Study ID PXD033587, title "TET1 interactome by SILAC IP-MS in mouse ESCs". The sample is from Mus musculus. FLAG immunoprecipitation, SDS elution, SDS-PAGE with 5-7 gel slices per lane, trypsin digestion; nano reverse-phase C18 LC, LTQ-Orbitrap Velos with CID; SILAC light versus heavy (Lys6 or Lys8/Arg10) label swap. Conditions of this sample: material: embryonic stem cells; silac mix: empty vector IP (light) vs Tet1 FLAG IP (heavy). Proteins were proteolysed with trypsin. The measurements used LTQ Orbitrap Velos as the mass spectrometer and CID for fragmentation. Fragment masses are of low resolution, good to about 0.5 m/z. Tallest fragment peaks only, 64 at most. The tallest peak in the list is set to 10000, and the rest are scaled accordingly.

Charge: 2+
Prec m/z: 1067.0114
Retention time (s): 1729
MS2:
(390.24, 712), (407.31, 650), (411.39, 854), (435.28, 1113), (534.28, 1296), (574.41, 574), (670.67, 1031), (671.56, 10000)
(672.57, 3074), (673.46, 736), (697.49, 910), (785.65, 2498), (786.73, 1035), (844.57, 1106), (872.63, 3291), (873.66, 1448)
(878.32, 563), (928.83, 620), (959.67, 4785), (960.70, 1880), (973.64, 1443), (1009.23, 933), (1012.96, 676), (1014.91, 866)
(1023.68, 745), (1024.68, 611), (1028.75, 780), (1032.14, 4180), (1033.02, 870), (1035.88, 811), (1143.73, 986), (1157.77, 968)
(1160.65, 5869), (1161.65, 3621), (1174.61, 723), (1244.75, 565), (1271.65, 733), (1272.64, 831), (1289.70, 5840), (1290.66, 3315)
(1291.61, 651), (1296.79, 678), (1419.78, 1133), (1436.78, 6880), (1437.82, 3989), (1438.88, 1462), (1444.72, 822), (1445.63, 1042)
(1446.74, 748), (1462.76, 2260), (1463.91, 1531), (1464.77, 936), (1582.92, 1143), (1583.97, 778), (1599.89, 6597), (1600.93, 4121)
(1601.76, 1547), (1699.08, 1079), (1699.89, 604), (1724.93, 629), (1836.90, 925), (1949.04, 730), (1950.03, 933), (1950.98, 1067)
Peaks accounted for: a4 (407.31); y3 (411.39); b4 (435.28); b5 (534.28); y4 (574.41); y5 (671.56); y5 M+1 (672.57); b6 (697.49); y6 (785.65); y6 M+1 (786.73); b7 (844.57); y7 (872.63); y7 M+1 (873.66); y8 (959.67); y8 M+1 (960.70); b8 (973.64); y9-H2O (1028.75); y10-NH3 (1143.73); y10 (1160.65); y10 M+1 (1161.65); b10 (1174.61); b11-NH3 (1244.75); y11-H2O (1271.65); y11-NH3 (1272.64); y11 (1289.70); y11 M+1 (1290.66); y12-NH3 (1419.78); y12 (1436.78); y12 M+1 (1437.82); b13-H2O (1444.72); b13-NH3 (1445.63); b13-NH3 M+1 (1446.74); b13 (1462.76); b13 M+1 (1463.91); y13-NH3 (1582.92); y13-NH3 M+1 (1583.97); y13 (1599.89); y13 M+1 (1600.93); y14 (1699.08); y14 M+1 (1699.89); b17 (1949.04); b17 M+1 (1950.03)
Leading candidate: VGDYVYFENSSSNPYLIR[Label:13C(6)15N(4)]
Confidence: 0.99
Elemental formula: C91[13C]6H139N19[15N]4O31 | Share of listed intensity explained: 81% | Cleavages seen: 12 of 17 | Observed mass: 2132.008 Da | Order not shown by the fragments: V1-Y4, N9-S10